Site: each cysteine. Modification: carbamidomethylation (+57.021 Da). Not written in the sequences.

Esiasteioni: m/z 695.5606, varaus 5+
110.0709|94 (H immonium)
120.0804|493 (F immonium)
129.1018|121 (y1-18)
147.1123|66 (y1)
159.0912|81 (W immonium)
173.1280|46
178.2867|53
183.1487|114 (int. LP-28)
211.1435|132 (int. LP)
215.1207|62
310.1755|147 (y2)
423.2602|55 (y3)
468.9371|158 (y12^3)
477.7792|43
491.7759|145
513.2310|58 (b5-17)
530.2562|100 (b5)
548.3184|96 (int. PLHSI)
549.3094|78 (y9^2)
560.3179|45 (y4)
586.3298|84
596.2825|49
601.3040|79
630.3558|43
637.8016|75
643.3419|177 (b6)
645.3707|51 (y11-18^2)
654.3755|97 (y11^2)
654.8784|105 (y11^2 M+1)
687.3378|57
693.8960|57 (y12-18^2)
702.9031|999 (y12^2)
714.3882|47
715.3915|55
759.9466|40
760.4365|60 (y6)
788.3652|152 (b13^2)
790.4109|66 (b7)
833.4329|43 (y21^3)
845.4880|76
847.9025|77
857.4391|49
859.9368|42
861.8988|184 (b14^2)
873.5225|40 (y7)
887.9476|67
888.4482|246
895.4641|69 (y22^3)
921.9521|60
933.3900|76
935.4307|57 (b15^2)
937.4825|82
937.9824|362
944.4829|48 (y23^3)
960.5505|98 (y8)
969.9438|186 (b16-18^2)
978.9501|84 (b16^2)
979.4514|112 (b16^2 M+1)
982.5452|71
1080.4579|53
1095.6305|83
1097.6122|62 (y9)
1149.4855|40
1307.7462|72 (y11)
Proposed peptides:
  TKADNIFWGEHFEFFSLPPLHSITVHIYK - 0.99
Mods: none; Formula: C168H237N39O42; Calculated mass: 3472.7608 Da; Intensity explained: 67%; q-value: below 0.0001; Precursor neutral mass: 3472.767 Da; Residues whose order the peaks leave open: T1-N5, G9-E13, P19-L20, T24-V25

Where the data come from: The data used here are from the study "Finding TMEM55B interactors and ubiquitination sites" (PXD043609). Organism: Homo sapiens. The study asks how the lysosomal protein TMEM55B coordinates cellular responses to oxidative stress. GFP-tagged TMEM55B (wild type or the PPXY-motif mutant P66A) was immunoprecipitated from U2OS cells treated with or without sodium arsenite, and the interactors and ubiquitination sites of TMEM55B were identified by mass spectrometry. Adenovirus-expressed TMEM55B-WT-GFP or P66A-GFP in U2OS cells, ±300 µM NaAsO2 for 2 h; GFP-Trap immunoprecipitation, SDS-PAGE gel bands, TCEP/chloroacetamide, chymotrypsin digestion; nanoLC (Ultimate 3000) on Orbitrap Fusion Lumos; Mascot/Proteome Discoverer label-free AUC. Sample details: strain: U2OS; material: cells; genotype: overexpression of TMEM55B-GFP; extract: GFP immunoprecipitation, gel bands. The peptide ions were fragmented by HCD; the mass spectrometer was Orbitrap Fusion Lumos.